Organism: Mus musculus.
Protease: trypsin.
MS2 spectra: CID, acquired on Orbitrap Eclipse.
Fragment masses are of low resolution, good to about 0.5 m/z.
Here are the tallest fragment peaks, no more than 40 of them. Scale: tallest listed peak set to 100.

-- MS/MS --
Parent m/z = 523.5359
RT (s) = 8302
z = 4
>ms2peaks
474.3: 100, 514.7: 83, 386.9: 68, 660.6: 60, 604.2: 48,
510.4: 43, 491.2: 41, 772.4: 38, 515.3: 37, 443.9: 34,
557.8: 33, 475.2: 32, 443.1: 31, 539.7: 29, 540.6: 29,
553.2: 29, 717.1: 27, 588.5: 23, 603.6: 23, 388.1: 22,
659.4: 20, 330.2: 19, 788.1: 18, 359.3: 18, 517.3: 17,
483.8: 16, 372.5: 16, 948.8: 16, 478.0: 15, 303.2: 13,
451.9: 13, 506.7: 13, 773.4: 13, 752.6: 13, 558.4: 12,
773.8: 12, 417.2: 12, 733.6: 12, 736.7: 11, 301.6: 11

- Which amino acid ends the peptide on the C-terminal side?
  Arginine, written R.

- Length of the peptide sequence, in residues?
  Its length is 16 residues.

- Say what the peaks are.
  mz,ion
303.2,y2 +QR
417.2,y3 +N
474.3,y4 +G
301.6,y5++ +Q
359.3,y6++ +D
539.7,y9++ +TME
604.2,y10++ +Q
660.6,y11++ +L
752.6,y13++ +AL
788.1,y14++ +A
517.3,b2 +[TMTpro]-VI
588.5,b3 +A
659.4,b4 +A
772.4,b5 +L
557.8,b8++ +LQT
717.1,y12++ or y6
475.2,y4 13C
773.4,b5 13C

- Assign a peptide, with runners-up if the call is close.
  1. [TMTpro]-VIAALLQTMEDQGNQR: 99%

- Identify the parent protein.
  Importin-5 (Ipo5, Q8BKC5), residues 442 to 457.

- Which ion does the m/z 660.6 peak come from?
  The peak at m/z 660.6 is y11++: the last 11 residues (LQTMEDQGNQR), charge 2+.

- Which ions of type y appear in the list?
  y2, y3, y4, y5, y6, y9, y10, y11, y13 and y14.